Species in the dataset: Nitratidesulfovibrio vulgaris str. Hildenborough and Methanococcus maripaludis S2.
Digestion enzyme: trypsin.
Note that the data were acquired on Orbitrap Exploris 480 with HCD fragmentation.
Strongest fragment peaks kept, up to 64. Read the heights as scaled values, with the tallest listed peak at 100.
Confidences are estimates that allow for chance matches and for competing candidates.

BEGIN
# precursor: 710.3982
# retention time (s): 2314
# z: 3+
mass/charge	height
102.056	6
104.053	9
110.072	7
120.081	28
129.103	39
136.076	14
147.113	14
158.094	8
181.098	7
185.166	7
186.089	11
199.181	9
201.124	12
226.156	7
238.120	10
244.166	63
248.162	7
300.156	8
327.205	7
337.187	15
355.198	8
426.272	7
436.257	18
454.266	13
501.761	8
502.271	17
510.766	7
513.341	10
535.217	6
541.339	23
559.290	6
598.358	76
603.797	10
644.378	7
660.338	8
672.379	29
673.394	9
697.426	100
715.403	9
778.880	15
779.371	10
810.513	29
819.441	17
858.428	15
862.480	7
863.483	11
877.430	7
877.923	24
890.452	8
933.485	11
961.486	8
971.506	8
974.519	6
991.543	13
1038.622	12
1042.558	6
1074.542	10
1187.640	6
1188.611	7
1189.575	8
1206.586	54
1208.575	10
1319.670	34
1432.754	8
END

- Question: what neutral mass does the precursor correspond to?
  2128.173 Da, calculated as (m/z − 1.00728) × 3.

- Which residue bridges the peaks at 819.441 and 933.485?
  The spacing comes out at 114.044. That corresponds to asparagine (N), residue mass 114.043.

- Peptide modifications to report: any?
  No reportable modification.

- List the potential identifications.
  KEMLGLFNSADLIVGPTVPK
Posterior probability: 99%

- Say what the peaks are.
  Imm-E (102.056) | Imm-M (104.053) | Imm-F (120.081) | y1-H2O (129.103) | y1 (147.113) | b3-H2O++ (186.089) | TV internal (201.124) | y2-H2O (226.156) | y2 (244.166) | ADL internal (300.156) | VGPT internal (355.198) | y4-H2O (426.272) | b9-H2O++ (501.761) | b4 (502.271) | b9++ (510.766) | y5 (541.339) | b5 (559.290) | y6 (598.358) | b11++ (603.797) | a6 (644.378) | b12++ (660.338) | b6 (672.379) | y7 (697.426) | y8 (810.513) | b7 (819.441) | y17-NH3++ (862.480) | b8 (933.485) | y10 (1038.622) | b11 (1206.586) | b12 (1319.670) | b13 (1432.754)